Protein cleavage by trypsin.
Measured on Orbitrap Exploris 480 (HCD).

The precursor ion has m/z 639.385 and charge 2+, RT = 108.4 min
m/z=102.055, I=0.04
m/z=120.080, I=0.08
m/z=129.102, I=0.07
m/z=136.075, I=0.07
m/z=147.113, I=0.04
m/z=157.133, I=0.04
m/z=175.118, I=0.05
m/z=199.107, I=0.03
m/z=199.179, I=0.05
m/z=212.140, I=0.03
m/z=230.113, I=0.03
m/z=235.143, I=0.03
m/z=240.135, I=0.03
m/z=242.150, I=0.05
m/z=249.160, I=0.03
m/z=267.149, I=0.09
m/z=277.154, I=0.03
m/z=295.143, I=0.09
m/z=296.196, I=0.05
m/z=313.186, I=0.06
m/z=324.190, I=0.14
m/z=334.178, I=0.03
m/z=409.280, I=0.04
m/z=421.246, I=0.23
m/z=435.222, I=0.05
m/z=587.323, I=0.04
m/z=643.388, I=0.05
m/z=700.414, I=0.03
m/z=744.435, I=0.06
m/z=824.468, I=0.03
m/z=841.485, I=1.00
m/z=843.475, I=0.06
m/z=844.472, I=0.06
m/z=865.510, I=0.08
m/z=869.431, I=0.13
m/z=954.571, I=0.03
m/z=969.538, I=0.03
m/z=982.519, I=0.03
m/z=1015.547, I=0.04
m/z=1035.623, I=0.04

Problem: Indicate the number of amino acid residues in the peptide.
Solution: A total of 11 residues.

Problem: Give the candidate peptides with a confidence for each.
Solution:
* [-17.0265]-QVIIPTNLQIR, probability 99%

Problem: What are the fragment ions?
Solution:
175.118,y1
643.388,y5
744.435,y6
841.485,y7
421.246,y7²⁺
954.571,y8
324.190,b3
296.196,a3
199.107,internal-PT
242.150,internal-LQ

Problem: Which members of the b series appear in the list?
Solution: b3.

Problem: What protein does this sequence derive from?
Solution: LacI family transcriptional regulator (DWZ32_20660, A0AB37M7R6, Bacteroides intestinalis), residues 322 to 332; the same sequence is also encoded elsewhere (other genes: 4).

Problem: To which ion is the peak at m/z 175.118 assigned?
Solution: You are looking at y1 at m/z 175.118, which corresponds to the last residue (R), charge 1+.